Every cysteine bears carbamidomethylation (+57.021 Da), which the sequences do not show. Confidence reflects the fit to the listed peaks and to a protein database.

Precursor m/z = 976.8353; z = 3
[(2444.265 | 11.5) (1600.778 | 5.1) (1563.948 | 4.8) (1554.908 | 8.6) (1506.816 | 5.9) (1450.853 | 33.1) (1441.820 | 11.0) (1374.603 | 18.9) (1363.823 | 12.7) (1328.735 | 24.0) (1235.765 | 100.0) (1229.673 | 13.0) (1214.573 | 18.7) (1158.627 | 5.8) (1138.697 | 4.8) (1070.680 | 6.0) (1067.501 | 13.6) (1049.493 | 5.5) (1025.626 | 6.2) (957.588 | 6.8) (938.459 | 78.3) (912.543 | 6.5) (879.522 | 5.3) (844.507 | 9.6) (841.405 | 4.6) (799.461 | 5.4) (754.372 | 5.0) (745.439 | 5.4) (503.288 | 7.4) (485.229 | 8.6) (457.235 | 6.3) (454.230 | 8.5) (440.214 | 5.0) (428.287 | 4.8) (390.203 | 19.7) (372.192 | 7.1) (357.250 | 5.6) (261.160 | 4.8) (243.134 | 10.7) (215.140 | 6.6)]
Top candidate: ADQGLPVLGHVAAVLLCFEPSGSGVYGSK, 0.90
Mods: only the fixed ones; Molecular formula: C131H206N34O40S; Calculated monoisotopic mass: 2927.4851 Da; Share of listed intensity explained: 44%; Cleavages seen: 12 of 28; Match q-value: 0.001; Source protein: Uncharacterized protein si:ch211-183d21.1 (si:ch211-183d21.1, A0AC58ISJ4); Position in protein: 662-690; Precursor neutral mass: 2927.484 Da
Marked peaks: y4 = 454.230, y8 = 754.372, y9 = 841.405, y10 = 938.459, y11 = 1067.501, y12 = 1214.573, y13 = 1374.603, y15 = 1600.778, y24 = 2444.265, b12 = 1158.627, b13 = 1229.673, b14 = 1328.735, b15 = 1441.820, b16 = 1554.908, y11-H2O = 1049.493

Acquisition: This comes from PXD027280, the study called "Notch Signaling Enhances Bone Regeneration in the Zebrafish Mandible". The sample analysed here came from Danio rerio. Sample conditions: material: regenerating mandible tissue. For digestion, trypsin was used. Analysis was carried out on Q Exactive HF. Multiply charged fragments may be listed at their singly charged m/z, since the data were charge-deconvoluted.